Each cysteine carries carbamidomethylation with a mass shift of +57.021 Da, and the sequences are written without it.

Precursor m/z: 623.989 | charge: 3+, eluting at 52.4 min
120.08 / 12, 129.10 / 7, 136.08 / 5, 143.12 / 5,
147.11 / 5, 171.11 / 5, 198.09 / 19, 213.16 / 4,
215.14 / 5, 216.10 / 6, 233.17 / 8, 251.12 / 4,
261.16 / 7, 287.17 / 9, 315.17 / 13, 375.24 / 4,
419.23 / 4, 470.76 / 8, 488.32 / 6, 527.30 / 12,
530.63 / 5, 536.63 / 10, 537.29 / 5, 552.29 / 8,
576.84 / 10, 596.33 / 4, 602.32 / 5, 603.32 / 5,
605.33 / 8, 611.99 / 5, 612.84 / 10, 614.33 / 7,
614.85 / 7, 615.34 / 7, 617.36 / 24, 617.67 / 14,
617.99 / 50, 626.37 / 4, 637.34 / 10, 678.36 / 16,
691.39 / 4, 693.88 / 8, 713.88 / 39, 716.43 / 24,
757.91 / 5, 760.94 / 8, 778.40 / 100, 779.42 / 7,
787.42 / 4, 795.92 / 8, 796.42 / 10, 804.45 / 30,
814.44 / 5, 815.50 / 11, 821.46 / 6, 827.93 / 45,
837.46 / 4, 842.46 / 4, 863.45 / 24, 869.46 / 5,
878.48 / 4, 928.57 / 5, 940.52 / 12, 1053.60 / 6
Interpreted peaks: 147.11 (y1), 261.16 (y2), 612.84 (y10²⁺), 678.36 (y11²⁺), 713.88 (y12²⁺), 778.40 (y13²⁺), 827.93 (y14²⁺), 552.29 (y14³⁺), 863.45 (y15²⁺), 216.10 (b3), 315.17 (b4), 129.10 (y1-H2O), 198.09 (b3-H2O), 287.17 (a4), 617.99 (p-H2O³⁺), 143.12 (AV-CO internal), 171.11 (AV internal), 120.08 (Imm-F)
Proposed peptide: GSAVEAMFLRSAEIFNK
Confidence: 99%
Formula: C83H132N22O25S
Bonds covered: 8 of 16
Observed mass: 1868.945 Da

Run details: The sample: run type: standard. Precursor fragmentation: HCD. Source: synthetic peptides.